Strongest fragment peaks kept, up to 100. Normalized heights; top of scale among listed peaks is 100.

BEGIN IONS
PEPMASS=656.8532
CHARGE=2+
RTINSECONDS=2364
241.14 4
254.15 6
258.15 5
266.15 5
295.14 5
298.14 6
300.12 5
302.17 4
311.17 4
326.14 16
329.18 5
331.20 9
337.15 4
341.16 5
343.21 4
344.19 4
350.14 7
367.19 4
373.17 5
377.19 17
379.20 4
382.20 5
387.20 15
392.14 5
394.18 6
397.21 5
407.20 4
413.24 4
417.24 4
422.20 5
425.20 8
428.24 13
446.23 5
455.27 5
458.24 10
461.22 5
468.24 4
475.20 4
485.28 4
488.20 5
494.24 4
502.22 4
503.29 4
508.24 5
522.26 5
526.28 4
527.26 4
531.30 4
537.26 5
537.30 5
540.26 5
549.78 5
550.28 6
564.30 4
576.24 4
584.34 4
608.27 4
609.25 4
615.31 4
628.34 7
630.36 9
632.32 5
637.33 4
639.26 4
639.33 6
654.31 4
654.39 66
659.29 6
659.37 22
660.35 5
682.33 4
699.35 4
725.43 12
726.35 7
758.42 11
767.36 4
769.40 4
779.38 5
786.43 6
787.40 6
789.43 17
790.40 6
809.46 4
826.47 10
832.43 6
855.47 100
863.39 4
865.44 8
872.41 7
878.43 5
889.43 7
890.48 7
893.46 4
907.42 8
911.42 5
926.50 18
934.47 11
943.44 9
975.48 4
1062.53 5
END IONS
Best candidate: SLWAPGASTVAPR 0.90
Mods: none
Chemical formula: C59H93N17O17
Backbone bonds with an ion: 5 of 12
Measured neutral mass: 1311.692 Da
Residues whose order the peaks leave open: S1-W3, G6-A7, S8-V10, A11-R13
Fragment ions: [(855.47, "y9"), (926.50, "y10"), (387.20, "b3"), (428.24, "y9^2+"), (758.42, "y8"), (458.24, "b4"), (630.36, "y6"), (343.21, "y3")]

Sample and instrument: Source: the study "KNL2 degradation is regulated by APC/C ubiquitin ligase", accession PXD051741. Sample from Arabidopsis thaliana. Experimental condition: extract: IgG bead affinity purification, in-gel tryptic digest. Digest: trypsin. Spectra from maXis.